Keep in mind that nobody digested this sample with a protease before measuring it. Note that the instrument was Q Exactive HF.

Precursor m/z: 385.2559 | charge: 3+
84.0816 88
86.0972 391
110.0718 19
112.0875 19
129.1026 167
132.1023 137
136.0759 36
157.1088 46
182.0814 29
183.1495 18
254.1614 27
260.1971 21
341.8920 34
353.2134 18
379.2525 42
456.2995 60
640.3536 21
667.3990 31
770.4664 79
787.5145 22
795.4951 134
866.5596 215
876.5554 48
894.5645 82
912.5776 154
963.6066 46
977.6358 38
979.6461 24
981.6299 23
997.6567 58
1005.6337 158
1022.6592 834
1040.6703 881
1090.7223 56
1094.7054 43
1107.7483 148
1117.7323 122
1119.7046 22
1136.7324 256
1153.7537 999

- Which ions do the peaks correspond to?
  84.0816	K-NH3 immonium
86.0972	L/I immonium
112.0875	R-NH3 immonium
132.1023	y1
254.1614	b2
260.1971	y2
379.2525	precursor-H2O+++
667.3990	b6
787.5145	y7
795.4951	b7
876.5554	b8-H2O
894.5645	b8
979.6461	y9-H2O
997.6567	y9
1005.6337	b9-NH3
1022.6592	b9
1153.7537	precursor

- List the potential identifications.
  RPIGSRKVKL (secure)

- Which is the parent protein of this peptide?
  RNA-binding protein 12 (RBM12, Q9NTZ6), residues 920 to 929.

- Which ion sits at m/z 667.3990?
  m/z 667.3990 represents b6, namely the first 6 residues (RPIGSR), charge 1+.